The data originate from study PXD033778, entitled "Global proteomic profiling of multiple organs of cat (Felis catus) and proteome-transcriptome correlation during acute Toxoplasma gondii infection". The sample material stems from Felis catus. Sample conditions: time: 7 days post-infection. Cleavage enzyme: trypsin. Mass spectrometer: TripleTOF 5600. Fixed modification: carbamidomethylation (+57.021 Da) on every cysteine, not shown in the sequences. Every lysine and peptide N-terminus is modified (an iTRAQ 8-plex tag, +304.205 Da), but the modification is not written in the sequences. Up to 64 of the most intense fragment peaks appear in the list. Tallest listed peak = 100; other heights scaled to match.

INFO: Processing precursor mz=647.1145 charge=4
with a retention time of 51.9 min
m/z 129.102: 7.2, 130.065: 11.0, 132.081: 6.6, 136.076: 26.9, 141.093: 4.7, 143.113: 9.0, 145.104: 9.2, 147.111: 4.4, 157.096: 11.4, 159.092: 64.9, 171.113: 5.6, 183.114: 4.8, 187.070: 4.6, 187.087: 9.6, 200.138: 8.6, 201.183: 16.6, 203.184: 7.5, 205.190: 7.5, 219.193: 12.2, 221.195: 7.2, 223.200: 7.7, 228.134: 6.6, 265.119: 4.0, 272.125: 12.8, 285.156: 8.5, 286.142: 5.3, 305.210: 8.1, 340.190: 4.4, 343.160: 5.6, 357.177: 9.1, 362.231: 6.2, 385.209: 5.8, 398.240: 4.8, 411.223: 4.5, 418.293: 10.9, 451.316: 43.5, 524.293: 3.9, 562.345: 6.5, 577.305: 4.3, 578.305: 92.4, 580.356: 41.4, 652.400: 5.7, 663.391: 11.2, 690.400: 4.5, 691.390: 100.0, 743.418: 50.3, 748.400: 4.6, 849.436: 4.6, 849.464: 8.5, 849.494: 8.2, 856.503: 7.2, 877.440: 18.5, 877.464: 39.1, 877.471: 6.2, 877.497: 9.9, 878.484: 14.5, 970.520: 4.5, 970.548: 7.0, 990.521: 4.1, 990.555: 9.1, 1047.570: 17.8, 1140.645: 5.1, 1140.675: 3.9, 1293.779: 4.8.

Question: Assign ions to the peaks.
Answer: 451.316 -> y1, 580.356 -> y2, 743.418 -> y3, 856.503 -> y4, 970.548 -> y5, 1140.645 -> y7, 362.231 -> b1, 578.305 -> b3, 691.390 -> b4, 877.471 -> b5, 990.555 -> b6, 1047.570 -> b7, 562.345 -> y2-H2O, 663.391 -> a4, 129.102 -> int. GV-CO, 157.096 -> int. GV, 171.113 -> int. LG, 187.070 -> int. DA, 200.138 -> int. LN-CO, 228.134 -> int. LN, 272.125 -> int. GVD, 285.156 -> int. GLN, 343.160 -> int. GVDA, 357.177 -> int. DALG, 398.240 -> int. LGLN, 136.076 -> Y immonium, 159.092 -> W immonium, 305.210 -> intact tag

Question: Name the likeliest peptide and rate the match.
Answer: GTDLWLGVDALGLNIYEK (prob. 0.99)

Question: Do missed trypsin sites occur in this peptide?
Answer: Zero.